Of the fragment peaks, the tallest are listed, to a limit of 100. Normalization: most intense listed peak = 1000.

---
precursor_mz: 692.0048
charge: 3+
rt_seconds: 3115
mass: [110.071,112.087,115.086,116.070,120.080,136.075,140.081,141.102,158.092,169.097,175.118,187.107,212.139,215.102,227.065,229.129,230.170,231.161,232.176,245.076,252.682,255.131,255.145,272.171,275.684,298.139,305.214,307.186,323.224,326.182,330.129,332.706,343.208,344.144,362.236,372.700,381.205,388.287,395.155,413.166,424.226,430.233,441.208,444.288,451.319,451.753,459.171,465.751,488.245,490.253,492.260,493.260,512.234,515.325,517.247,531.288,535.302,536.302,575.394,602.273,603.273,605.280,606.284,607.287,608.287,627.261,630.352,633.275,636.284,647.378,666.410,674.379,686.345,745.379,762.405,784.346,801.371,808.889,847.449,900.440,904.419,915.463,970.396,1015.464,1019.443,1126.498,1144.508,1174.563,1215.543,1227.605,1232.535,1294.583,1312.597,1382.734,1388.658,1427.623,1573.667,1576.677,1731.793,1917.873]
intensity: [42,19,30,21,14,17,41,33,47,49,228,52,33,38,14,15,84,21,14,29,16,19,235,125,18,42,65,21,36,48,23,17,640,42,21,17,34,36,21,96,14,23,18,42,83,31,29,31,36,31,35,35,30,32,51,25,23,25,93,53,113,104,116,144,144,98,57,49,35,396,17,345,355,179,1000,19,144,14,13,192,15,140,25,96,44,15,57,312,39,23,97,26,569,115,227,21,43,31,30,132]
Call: [+304.2071]-RADDPAEDVDVEDAPR
Match confidence: 99%
Other possibilities: n/a
Chemical formula: C79[13C]7H137N23[15N]2O34; Error: -0.5 ppm; Explained intensity: 67%; Bond coverage: 13 of 15; From protein: Histone-lysine N-methyltransferase NSD2 (Nsd2, Q8BVE8); Position in protein: 531-546; Order not fixed by the main ion series: A2-D3, V11-E12
Identified fragments: 762.405: b4; 343.208: y3; 1312.597: y12; 647.378: b3; 686.345: y6; 1174.563: b8; 255.145: y2-17; 175.118: y1; 1388.658: b10; 900.440: y8; 745.379: b4-17; 801.371: y7; 272.171: y2; 627.261: int. PAEDVD; 1015.464: y9; 413.166: int. DPAE; 305.214: cleaved tag; 1144.508: y10; 630.352: b3-17; 187.107: int. DV-28; 169.097: int. PA; 326.182: y3-17; 158.092: y1-17; 298.139: int. PAE; 344.144: int. EDV; 1215.543: y11; 215.102: int. DV; 141.102: int. PA-28; 515.325: b2-17; 465.751: b6^2; 512.234: int. PAEDV; 1731.793: b13; 245.076: int. ED; 459.171: int. EDVD; 1294.583: y12-18; 330.129: int. DVD; 430.233: b5^2; 231.161: b1^2; 1427.623: y13; 112.087: imm. R-17; 784.346: y7-17; 441.208: y4-17; 372.700: b4-18^2; 1126.498: y10-18; 808.889: b12^2; 227.065: int. ED-18

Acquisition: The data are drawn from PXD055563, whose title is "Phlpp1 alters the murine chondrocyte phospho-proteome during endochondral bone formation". The sample was prepared from Mus musculus. Experimental condition: material: chondrocytes; extract: total protein (unenriched); fraction: 10. Proteins were digested with trypsin. Instrument for these spectra: Orbitrap Fusion Lumos.